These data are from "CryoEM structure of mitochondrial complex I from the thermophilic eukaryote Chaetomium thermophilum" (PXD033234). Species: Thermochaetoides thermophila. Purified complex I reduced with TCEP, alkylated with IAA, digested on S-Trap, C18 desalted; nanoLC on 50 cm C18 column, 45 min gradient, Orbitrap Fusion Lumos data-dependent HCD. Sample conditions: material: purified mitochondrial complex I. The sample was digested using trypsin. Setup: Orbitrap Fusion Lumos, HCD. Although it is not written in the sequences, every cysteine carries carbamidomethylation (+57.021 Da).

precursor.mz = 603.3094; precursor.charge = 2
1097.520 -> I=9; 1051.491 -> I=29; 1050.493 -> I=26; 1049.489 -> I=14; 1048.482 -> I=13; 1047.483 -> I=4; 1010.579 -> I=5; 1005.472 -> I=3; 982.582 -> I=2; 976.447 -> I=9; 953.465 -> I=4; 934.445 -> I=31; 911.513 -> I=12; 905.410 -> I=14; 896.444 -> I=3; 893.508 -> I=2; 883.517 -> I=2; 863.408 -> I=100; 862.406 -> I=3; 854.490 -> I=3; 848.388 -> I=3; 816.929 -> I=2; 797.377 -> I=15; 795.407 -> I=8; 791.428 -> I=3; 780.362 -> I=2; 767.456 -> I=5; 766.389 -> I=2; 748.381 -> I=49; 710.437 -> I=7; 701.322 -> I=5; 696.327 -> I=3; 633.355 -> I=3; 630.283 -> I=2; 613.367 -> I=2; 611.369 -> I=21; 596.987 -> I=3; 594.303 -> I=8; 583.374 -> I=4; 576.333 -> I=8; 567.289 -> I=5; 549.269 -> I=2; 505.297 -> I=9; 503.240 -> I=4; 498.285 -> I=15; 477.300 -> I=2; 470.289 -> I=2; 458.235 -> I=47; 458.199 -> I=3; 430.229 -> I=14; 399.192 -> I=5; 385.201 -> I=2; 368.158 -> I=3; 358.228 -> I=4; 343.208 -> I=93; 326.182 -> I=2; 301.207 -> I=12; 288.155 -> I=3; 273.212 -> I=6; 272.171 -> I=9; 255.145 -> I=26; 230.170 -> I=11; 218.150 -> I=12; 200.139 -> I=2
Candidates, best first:
#1 SSSSTLKGDAPR 65%
Peak identities:
272.171	y2+
343.208	y3+
458.235	y4+
748.381	b8+
863.408	b9+
934.445	b10+
255.145	y2-NH3+
326.182	y3-NH3+
594.303	parent-H2O++
Probably co-isolated: RPMIIVGSGVTEHPDAK, charge 3, m/z 602.99; its peaks: y2+ 218.150, b3+ 385.201, y4+ 430.229, b4+ 498.285, y5+ 567.289, b5+ 611.369, y6+ 696.327, b6+ 710.437, b7+ 767.456, y7+ 797.377, b8+ 854.490, y8+ 896.444, b9+ 911.513, y9+ 953.465, b10+ 1010.579, y11+ 1097.520